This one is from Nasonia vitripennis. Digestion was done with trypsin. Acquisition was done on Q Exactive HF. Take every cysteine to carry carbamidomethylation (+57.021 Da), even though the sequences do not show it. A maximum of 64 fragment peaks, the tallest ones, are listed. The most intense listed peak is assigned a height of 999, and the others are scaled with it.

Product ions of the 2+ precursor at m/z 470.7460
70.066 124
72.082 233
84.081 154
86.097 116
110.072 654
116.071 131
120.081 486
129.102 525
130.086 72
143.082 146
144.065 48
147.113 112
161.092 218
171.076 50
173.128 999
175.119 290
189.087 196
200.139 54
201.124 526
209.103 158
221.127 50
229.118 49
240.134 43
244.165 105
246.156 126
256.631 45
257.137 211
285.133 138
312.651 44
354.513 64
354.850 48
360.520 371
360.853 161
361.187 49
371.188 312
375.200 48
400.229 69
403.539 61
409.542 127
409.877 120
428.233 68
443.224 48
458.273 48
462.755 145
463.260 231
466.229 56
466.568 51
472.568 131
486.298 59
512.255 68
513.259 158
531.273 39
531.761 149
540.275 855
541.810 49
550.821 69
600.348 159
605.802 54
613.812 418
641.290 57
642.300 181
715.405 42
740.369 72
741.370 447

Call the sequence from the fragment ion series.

Precursor neutral mass is 939.477 Da (m/z 470.7460, charge state 2+).

y ladder from the C-terminus, baseline water + proton = 19.018:
y1 175.119: +156.101 = R
y2 246.156: +71.037 = A
y3 375.200: +129.044 = E
y4 512.255: +137.055 = H
y5 641.290: +129.035 = E
y6 740.369: +99.079 = V
What remains between the final y ion and the whole peptide (MH+)? 200.12 = possibly L/I + S, or T + V (order not shown)

Combined: <gap 200.12>VEHEAR. These steps give only the mass of each gap.

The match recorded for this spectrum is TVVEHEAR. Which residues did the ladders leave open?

Gap 200.12 -> TV (200.116)
Total: 939.477 Da calculated, 939.477 Da from the precursor.

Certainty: near certain, 99%
Peak labels: 72.08 (immonium V) | 110.07 (immonium H) | 173.13 (a2) | 175.12 (y1) | 201.12 (b2) | 246.16 (y2) | 256.63 (y4^2) | 375.20 (y3) | 512.26 (y4) | 641.29 (y5) | 740.37 (y6)